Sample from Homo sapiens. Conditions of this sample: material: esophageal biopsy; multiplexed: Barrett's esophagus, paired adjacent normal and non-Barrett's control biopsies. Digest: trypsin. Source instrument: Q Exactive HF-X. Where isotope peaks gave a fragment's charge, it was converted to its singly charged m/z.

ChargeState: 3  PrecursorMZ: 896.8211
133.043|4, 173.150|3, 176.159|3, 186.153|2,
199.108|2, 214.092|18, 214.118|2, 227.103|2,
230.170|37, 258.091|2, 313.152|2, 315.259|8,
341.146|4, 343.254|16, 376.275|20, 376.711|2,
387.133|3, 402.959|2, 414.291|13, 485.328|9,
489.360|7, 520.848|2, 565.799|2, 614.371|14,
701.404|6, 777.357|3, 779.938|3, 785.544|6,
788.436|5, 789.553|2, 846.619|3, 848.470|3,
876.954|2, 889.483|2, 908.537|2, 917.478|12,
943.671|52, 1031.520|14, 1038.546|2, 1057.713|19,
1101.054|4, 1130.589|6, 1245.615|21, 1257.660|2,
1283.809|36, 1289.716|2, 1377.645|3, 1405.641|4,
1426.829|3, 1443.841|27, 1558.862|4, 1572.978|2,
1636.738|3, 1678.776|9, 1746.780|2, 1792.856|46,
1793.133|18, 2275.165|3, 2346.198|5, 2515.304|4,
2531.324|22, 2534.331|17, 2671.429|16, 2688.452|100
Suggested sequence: [+229.1629]-IAAESSENVDC[+57.0215]PENPK[+229.1629]IK[+229.1629]
Estimated probability: 0.99
Modifications: a TMT 6/10/11-plex tag on the N-terminus, carbamidomethylation on C11, a TMT 6/10/11-plex tag on K16 and a TMT 6/10/11-plex tag on K18
Theoretical neutral mass: 2687.4409 Da
Mass error: +0.2 ppm
Explained intensity: 70%
Protein's organism: Homo sapiens
Measured neutral mass: 2687.441 Da
Fragment ions:
y1 +K[+229.1629] 376.275
y2 +I 489.360
y3 +K[+229.1629] 846.619
y4 +P 943.671
y5 +N 1057.713
y7 +PE 1283.809
y8 +C[+57.0215] 1443.841
y9 +D 1558.862
y9++ 779.938
y16 2275.165
y17 +A 2346.198
b1 +[+229.1629]-I 343.254
b2 +A 414.291
b3 +A 485.328
b4 +E 614.371
b5 +S 701.404
b6 +S 788.436
b7 +E 917.478
b8 +N 1031.520
b9 +V 1130.589
b10 +D 1245.615
b11 +C[+57.0215] 1405.641
y5-NH3++ 520.848
a1 315.259
a7 889.483
a11 1377.645
precursor 2688.452
int. PE-CO 199.108
int. NV 214.118
int. PE 227.103
int. C[+57.0215]P 258.091
int. PEN 341.146
int. C[+57.0215]PE 387.133
int. PENPK[+229.1629]I 908.537
imm. C(cam) 133.043
intact tag 230.170